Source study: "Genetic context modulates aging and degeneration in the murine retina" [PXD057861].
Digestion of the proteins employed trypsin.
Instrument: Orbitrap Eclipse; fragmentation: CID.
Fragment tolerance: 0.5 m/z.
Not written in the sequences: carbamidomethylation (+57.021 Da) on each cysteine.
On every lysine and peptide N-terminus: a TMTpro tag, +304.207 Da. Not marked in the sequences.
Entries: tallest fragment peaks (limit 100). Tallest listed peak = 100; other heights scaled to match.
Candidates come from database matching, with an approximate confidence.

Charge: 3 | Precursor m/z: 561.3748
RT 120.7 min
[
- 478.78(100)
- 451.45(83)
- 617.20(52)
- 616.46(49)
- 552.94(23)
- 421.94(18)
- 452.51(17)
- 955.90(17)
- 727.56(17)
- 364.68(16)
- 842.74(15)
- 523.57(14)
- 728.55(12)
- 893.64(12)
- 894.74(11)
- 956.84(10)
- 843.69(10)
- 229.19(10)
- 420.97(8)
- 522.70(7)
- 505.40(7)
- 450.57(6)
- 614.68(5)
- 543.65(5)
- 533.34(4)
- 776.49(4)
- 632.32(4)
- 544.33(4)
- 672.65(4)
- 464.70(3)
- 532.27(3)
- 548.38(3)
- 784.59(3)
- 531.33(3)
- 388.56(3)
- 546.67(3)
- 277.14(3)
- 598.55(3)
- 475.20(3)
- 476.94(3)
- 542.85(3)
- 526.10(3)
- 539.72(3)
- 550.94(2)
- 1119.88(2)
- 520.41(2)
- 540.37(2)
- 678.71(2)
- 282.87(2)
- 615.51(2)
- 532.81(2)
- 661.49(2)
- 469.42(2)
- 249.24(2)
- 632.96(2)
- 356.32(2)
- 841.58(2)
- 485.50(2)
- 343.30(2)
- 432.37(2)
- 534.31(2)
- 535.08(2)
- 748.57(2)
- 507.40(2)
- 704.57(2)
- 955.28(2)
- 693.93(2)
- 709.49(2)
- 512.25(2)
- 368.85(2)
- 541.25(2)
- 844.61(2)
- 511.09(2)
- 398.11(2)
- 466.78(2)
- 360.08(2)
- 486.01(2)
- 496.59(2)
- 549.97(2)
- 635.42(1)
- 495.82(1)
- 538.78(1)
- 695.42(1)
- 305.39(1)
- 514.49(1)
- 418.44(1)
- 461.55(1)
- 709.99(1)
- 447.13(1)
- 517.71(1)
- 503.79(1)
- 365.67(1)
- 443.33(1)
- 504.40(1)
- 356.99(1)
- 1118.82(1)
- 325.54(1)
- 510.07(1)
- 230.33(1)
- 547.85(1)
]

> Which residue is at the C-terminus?
Lysine, written K.

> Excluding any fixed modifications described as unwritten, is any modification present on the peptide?
No modification to report.

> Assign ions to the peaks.
- 451.45: y1
- 282.87: y2 2+
- 727.56: y3
- 364.68: y3 2+
- 420.97: y4 2+
- 526.10: y6 2+
- 632.96: y8 2+
- 842.74: b5
- 421.94: b5 2+
- 955.90: b6
- 478.78: b6 2+
- 616.46: b8 2+
- 452.51: y1 isotope
- 843.69: b5 isotope
- 956.84: b6 isotope

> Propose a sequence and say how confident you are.
* LITPIIYIK, near certain, 99%